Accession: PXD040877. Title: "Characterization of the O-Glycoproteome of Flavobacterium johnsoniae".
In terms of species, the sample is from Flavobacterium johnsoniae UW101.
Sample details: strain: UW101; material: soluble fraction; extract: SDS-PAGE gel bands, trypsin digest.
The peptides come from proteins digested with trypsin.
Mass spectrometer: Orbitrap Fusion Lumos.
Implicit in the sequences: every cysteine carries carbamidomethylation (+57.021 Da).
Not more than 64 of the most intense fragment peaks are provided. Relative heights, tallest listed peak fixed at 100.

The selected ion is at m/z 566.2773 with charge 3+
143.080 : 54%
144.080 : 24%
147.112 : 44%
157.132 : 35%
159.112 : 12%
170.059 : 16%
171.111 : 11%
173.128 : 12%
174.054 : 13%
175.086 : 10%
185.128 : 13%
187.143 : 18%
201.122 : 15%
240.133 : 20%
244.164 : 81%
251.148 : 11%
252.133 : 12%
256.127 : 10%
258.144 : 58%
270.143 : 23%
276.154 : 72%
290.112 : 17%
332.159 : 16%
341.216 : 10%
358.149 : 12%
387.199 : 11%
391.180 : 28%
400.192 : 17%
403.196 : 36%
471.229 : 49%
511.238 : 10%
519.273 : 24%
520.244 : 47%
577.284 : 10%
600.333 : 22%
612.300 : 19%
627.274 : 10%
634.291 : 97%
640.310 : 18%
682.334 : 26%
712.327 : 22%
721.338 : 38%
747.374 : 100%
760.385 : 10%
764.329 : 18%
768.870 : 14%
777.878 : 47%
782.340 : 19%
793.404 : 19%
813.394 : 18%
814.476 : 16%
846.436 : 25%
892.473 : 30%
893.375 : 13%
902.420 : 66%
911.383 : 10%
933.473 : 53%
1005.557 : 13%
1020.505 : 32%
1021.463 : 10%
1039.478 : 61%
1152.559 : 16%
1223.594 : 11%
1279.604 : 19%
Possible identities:
1) AALW[Dioxidation]AIHGYYKDEK (90%)
Elemental formula: C79H113N19O23; Calculated monoisotopic mass: 1695.8257 Da; Share of listed intensity explained: 45%; Bond coverage: 12 of 13; Source protein: Tetratricopeptide repeat protein (Fjoh_0660, A5FM68); Taxon: Flavobacterium johnsoniae; Residues the ladder does not order: G8-Y9
Labelled peaks: 147.112: y1; 276.154: y2; 391.180: y3; 519.273: y4; 682.334: y5; 902.420: y7; 1039.478: y8; 520.244: y8^2; 1152.559: y9; 1223.594: y10; 612.300: y10^2; 721.338: y11^2; 777.878: y12^2; 813.394: y13^2; 143.080: b2; 258.144: y2-H2O; 1021.463: y8-H2O; 511.238: y8-H2O^2; 712.327: y11-H2O^2; 768.870: y12-H2O^2; 358.149: internal-HGY; 403.196: internal-ALW[Dioxidation]; 471.229: internal-IHGY